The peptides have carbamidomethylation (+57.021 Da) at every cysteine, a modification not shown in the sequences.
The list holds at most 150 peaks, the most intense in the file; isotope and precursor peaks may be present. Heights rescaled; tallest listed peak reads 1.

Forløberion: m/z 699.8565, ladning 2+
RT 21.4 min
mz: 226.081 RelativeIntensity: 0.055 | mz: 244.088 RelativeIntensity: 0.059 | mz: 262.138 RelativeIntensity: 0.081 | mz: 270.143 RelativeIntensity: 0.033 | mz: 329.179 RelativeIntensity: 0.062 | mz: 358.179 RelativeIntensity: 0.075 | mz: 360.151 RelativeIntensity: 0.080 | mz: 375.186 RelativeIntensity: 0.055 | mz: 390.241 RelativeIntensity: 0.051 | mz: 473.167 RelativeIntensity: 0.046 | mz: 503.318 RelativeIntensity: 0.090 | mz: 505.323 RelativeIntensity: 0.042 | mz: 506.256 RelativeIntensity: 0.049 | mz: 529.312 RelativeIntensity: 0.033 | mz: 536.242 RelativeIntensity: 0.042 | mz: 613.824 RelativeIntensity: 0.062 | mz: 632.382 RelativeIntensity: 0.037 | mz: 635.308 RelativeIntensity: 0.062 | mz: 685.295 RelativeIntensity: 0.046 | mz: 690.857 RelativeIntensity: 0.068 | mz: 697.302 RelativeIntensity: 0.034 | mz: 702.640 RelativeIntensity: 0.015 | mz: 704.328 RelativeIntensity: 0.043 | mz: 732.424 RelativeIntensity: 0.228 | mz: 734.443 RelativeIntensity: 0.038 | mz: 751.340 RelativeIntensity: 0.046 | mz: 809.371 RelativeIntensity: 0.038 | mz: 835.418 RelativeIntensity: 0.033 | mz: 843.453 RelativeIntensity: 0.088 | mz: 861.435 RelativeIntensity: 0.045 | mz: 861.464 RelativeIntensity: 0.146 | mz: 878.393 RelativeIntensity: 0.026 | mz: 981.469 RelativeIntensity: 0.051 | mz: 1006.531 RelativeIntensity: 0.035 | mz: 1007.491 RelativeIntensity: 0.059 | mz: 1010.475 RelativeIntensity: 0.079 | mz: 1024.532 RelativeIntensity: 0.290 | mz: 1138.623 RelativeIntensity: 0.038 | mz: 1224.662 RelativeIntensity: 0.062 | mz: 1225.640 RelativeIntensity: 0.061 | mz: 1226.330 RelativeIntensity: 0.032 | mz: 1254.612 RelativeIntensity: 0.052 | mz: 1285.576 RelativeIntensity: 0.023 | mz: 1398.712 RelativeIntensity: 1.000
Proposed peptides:
1. SSSLYETQIKDK [near certain]
Intensity explained: 63% | Cleavages seen: 7 of 11 | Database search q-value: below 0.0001 | Protein: TIGR02452 family protein (SAMN05444388_10958, A0A1M5RYN0) | Residues: 114-125 | Taxon: Flavobacterium johnsoniae | Observed mass: 1397.698 Da | Order not shown by the fragments: S3-L4, T7-Q8, D11-K12
Assigned peaks:
ion	m/z
y2	262.14
y3	390.24
y4	503.32
y6	732.42
y7	861.46
y8	1024.53
y10	1224.66
b4	375.19
y7-H2O	843.45
y8-H2O	1006.53
y8-NH3	1007.49
b3-H2O	244.09
b8-H2O	878.39
prec-H2O²⁺	690.86
prec	1398.71

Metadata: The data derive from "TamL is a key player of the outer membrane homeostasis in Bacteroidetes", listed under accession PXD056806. The analysed material came from Flavobacterium johnsoniae. Sample details: medium: CYE medium. Cleavage enzyme: trypsin. Instrument of acquisition: timsTOF Pro.